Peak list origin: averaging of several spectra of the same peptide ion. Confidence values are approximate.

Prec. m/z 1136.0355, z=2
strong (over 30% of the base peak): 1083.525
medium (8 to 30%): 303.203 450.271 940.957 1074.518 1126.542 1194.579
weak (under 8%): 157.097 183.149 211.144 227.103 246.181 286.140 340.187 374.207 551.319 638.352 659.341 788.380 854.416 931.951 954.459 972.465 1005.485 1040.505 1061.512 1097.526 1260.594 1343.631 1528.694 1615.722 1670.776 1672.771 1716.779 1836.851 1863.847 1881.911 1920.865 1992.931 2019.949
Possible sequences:
1. GVEPIYETM(+57.02)PGWSESTFGVK (prob. 98%)
Mods: carbamidomethylation on M9
Molecular formula: C103H151N23O33S
Matched intensity: 31%
Source protein: Adenylosuccinate synthetase (purA, P0A7D4)
Organism: Escherichia coli
Order not fixed by the main ion series: G1-V2, P4-Y6, T8-M9, W12-E14, V19-K20
Peaks accounted for:
| m/z | ion |
|---|---|
| 246.181 | y2 |
| 303.203 | y3 |
| 450.271 | y4 |
| 551.319 | y5 |
| 638.352 | y6 |
| 1040.505 | y9 |
| 1097.526 | y10 |
| 1194.579 | y11 |
| 157.097 | b2 |
| 286.140 | b3 |
| 659.341 | b6 |
| 788.380 | b7 |
| 1615.722 | b14-H2O |
| 340.187 | int. EPI |
| 374.207 | int. PIY |

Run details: The sample under study is from Escherichia coli. Fragmentation type: HCD.